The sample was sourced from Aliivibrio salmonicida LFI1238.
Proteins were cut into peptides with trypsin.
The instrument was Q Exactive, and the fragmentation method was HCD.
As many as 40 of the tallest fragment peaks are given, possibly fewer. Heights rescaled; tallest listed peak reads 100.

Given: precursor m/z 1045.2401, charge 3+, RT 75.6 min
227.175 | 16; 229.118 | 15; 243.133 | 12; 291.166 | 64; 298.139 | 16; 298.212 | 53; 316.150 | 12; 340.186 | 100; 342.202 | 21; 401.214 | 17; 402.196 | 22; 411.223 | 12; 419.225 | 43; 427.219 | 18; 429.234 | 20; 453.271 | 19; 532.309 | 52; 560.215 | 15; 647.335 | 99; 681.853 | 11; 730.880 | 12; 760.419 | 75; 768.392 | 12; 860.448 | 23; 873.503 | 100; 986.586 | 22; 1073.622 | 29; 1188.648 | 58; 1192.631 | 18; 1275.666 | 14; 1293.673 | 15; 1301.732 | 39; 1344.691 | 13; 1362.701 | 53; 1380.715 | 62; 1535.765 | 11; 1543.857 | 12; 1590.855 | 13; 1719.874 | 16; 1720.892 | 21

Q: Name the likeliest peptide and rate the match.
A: AIILSSGIHGNETSPIEILDSILIDIQSGK (secure, 99%)

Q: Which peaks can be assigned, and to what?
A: {"291.17": "y3 +SGK", "419.23": "y4 +Q", "532.31": "y5 +I", "647.34": "y6 +D", "760.42": "y7 +I", "873.50": "y8 +L", "986.59": "y9 +I", "1073.62": "y10 +S", "1188.65": "y11 +D", "1301.73": "y12 +L", "1543.86": "y14 +EI", "298.21": "b3 +AII", "1192.63": "b12", "1293.67": "b13 +T", "1380.72": "b14 +S", "1590.86": "b16 +PI", "860.45": "b17(2+) +E", "401.21": "y4-18", "402.20": "y4-17", "1275.67": "b13-18", "1362.70": "b14-18", "681.85": "b14-18(2+)", "227.18": "int II", "229.12": "int LD", "243.13": "int IE", "298.14": "int LDS-18", "316.15": "int LDS", "340.19": "int PIE", "342.20": "int ILD", "427.22": "int SPIE", "429.23": "int ILDS", "453.27": "int PIEI"}